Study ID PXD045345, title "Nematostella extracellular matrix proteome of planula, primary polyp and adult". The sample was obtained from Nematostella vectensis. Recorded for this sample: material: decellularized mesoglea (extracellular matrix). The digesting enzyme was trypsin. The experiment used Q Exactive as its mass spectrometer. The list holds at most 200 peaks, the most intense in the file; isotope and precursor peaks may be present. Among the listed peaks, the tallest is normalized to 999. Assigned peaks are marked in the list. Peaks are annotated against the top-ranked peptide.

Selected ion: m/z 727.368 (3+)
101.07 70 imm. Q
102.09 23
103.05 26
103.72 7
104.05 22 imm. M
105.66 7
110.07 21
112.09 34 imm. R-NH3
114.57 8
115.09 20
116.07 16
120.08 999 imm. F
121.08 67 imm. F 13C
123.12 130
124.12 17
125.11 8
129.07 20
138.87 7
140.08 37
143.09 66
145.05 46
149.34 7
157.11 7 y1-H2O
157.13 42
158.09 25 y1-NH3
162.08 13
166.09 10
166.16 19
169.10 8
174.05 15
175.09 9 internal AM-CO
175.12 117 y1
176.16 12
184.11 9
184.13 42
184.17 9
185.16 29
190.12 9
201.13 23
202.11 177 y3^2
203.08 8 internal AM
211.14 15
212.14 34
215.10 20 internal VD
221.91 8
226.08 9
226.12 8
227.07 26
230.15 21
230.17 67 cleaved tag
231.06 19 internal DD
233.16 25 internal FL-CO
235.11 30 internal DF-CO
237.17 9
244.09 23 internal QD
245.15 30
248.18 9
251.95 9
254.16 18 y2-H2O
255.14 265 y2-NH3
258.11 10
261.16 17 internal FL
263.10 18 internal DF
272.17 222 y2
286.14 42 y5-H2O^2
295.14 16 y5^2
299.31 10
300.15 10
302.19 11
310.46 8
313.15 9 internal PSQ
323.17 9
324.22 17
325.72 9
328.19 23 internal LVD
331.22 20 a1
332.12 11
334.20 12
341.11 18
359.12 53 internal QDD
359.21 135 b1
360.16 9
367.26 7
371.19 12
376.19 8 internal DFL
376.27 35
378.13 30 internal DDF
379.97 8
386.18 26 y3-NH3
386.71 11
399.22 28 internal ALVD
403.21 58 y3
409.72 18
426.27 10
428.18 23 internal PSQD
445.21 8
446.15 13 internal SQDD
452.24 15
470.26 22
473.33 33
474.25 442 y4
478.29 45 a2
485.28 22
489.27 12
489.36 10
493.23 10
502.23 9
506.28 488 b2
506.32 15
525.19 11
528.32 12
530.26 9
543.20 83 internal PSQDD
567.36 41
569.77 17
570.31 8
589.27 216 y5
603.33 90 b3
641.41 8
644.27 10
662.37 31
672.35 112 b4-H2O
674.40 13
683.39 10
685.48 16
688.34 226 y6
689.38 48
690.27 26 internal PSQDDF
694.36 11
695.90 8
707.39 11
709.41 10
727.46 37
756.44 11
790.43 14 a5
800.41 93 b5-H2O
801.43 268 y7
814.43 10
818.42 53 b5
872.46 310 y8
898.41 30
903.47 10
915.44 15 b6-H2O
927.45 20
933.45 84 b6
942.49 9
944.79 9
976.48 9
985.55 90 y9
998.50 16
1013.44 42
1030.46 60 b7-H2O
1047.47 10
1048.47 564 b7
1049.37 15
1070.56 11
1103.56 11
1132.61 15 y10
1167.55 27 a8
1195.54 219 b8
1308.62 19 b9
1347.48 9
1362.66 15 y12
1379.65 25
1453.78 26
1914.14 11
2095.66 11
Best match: [TMT6plex]-EFPSQDDFLALVDAMPR
Match confidence: 99%
Mods: a TMT 6/10/11-plex tag on the N-terminus; Chemical formula: C95[13C]4H151N22[15N]O30S; Theoretical neutral mass: 2179.0822 Da; Intensity explained: 77%; Protein: VWFA domain-containing protein (NEMVEDRAFT_v1g207953, A7S7E3); Position in protein: 4121-4137; Measured neutral mass: 2179.082 Da; Stretches of unproven order: S4-Q5